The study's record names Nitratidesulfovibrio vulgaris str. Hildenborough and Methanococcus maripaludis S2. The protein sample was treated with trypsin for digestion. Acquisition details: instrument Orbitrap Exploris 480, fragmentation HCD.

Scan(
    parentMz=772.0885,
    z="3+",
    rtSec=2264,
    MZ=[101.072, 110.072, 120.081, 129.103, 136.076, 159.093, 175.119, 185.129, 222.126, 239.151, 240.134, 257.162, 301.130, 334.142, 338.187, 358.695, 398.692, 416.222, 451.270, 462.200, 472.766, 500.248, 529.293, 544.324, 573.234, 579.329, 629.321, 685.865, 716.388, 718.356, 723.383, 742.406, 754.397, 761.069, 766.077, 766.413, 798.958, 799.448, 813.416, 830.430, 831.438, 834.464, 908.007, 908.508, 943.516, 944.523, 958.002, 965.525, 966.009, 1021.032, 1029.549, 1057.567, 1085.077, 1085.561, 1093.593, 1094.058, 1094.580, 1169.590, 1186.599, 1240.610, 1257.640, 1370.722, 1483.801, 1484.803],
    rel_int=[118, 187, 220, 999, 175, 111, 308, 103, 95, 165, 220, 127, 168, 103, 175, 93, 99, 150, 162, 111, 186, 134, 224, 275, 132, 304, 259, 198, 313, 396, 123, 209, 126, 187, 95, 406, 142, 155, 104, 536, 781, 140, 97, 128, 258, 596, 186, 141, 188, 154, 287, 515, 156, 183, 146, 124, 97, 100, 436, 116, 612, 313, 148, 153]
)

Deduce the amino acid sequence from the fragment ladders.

The 3+ precursor at m/z 772.0885 corresponds to a neutral mass of 2313.244 Da.

In the y series, reading runs from the C-terminus and begins at water plus a proton (19.018):
y1 175.119: +156.101 = R
y2 338.187: +163.068 = Y
y3 451.270: +113.083 = L/I
y4 579.329: +128.059 = Q
y5 716.388: +137.059 = H
y6 830.430: +114.042 = N
y7 943.516: +113.086 = L/I
y8 1057.567: +114.051 = N
y9 1186.599: +129.032 = E
y10 1257.640: +71.041 = A
y11 1370.722: +113.082 = L/I
y12 1483.801: +113.079 = L/I
From the last y ion to the intact peptide (MH+): 830.45 = a gap of unknown composition

We read the b series from the N-terminus, starting from a proton (1.007):
b2 257.162: +256.155 = a mass that would fit K + Q
b4 500.248: +243.086 = a mass that would fit D + Q, or E + N, or G + W
b6 718.356: +218.108 = a mass that would fit A + F
b7 831.438: +113.082 = L/I
b8 944.523: +113.085 = L/I
b 1484.803: +540.280 = a gap of unknown composition

Combined: [256.155][243.086][218.108]LLLAENLNHQLYR. These steps give only the mass of each gap. L = Leu or Ile.

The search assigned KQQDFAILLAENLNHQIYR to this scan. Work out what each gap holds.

- KQ: calculated 256.154, observed 256.155
- QD: calculated 243.086, observed 243.086
- FA: calculated 218.106, observed 218.108
Peptide mass: 2313.223 Da (calculated).

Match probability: 99%
Interpreted peaks:
175.119: y_1
338.187: y_2
451.270: y_3
579.329: y_4
716.388: y_5
358.695: y_5(2+)
830.430: y_6
943.516: y_7
1057.567: y_8
1186.599: y_9
1257.640: y_10
629.321: y_10(2+)
1370.722: y_11
685.865: y_11(2+)
1483.801: y_12
742.406: y_12(2+)
798.958: y_13(2+)
834.464: y_14(2+)
908.007: y_15(2+)
965.525: y_16(2+)
1029.549: y_17(2+)
1093.593: y_18(2+)
257.162: b_2
500.248: b_4
718.356: b_6
831.438: b_7
416.222: b_7(2+)
944.523: b_8
472.766: b_8(2+)
1484.803: b_13
1169.590: y_9-NH3
1240.610: y_10-NH3
1021.032: y_17-NH3(2+)
1085.077: y_18-NH3(2+)
239.151: b_2-H2O
240.134: b_2-NH3
813.416: b_7-H2O
766.077: precursor-H2O(3+)
766.413: precursor-NH3(3+)
185.129: internal AI
334.142: internal DFA
462.200: internal QDFA
101.072: Q immonium
110.072: H immonium
120.081: F immonium
136.076: Y immonium
908.508: y_15(2+) M+1